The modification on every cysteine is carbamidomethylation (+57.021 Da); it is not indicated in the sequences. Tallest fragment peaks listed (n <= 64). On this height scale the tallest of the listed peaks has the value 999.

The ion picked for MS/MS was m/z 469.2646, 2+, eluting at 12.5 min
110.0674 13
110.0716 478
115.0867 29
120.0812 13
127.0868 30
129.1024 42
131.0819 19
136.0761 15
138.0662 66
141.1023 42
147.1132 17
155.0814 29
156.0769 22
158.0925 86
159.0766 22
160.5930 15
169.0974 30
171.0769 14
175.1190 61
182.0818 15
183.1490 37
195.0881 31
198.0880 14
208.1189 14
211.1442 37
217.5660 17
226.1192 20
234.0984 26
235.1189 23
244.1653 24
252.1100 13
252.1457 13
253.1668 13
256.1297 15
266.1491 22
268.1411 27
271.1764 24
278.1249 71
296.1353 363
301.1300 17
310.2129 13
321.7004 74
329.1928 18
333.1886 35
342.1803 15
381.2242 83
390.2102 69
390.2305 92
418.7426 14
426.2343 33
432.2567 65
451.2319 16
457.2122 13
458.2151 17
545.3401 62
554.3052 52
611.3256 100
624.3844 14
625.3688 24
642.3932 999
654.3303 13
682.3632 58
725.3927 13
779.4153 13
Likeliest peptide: TGHPLVGTR
Assignment confidence: 0.99
Other contenders: nothing close
Mods: none
Chemical formula: C40H68N14O12
Theoretical neutral mass: 936.5141 Da
Matched intensity: 73%
Bond coverage: 7 of 8
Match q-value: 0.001
Protein match: Pleckstrin homology-like domain (A0A0F7SP34)
Location: 707-715
Order not fixed by the main ion series: G7-T8
Labelled peaks:
ion	m/z
immonium H	110.07
a2	131.08
y1-NH3	158.09
b2	159.08
y1	175.12
internal PL-CO	183.15
internal GH	195.09
y4-NH3^2+	208.12
internal PL	211.14
internal HP	235.12
a3	268.14
b3-H2O	278.12
b3	296.14
internal PLV	310.21
y6^2+	321.70
y3	333.19
y7-H2O^2+	381.22
y7^2+	390.23
y8^2+	418.74
y4	432.26
y5	545.34
y6-H2O	624.38
y6-NH3	625.37
y6	642.39

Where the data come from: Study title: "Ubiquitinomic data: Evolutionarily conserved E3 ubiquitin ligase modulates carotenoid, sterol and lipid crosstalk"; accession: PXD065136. The sample was prepared from Phaffia rhodozyma. Experimental condition: strain: CBS 6938; genotype: wild type; material: cells; time: 12 h culture; extract: K-ε-GG ubiquitin remnant peptide enrichment. Proteolysis was carried out with trypsin. Peptides were fragmented with HCD and the spectra were recorded on Q Exactive HF-X.